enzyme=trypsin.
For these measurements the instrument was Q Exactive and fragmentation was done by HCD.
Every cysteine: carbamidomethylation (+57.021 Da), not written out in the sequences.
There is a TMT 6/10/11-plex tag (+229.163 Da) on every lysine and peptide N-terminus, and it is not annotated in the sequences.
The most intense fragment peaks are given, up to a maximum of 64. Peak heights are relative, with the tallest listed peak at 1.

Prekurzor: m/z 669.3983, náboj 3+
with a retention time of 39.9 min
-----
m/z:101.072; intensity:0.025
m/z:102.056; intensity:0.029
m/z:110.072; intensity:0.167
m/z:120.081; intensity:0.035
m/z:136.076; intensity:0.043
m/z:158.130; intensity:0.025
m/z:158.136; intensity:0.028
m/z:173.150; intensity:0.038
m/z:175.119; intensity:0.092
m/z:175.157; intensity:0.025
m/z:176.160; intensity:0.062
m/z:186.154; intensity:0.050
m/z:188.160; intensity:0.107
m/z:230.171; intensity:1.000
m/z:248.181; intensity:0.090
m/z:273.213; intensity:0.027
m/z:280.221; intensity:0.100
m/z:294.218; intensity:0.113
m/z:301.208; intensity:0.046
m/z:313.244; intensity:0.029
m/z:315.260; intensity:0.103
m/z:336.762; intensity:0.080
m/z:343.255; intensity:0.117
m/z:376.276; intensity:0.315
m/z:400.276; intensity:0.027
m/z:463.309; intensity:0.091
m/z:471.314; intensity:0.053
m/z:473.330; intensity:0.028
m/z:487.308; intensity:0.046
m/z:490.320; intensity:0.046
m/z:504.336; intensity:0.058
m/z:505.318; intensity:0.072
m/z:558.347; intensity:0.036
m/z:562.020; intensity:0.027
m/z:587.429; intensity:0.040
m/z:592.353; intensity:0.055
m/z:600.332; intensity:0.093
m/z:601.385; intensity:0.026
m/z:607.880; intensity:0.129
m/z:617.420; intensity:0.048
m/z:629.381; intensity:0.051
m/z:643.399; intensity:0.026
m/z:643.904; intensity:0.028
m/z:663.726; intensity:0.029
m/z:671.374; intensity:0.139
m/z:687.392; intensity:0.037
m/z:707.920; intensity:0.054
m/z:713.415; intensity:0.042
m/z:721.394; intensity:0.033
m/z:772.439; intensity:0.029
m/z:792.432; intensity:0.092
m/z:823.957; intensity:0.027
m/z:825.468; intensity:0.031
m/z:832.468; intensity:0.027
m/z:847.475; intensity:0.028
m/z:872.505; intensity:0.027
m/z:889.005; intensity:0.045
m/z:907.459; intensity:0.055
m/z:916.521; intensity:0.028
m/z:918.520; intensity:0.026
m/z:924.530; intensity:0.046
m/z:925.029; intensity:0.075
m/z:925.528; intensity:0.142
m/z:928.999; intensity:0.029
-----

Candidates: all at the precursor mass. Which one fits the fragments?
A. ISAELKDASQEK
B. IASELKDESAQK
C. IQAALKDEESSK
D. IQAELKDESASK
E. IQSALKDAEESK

E; IQSALKDAEESK.

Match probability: 0.99
Peak labels: 230.171 intact tag, 376.276 y1, 607.880 b7^2, 343.255 b1, 315.260 a1, 792.432 y5, 463.309 y2, 592.353 y3, 907.459 y6, 707.920 b9^2, 471.314 b2, 629.381 b4, 558.347 b3, 721.394 y4, 663.726 prec-NH3^3, 772.439 b10^2, 102.056 Imm-E, 643.904 b8^2 iso1, 832.468 y11^2, 823.957 y11-NH3^2, 643.399 b8^2, 601.385 a4, 101.072 Imm-Q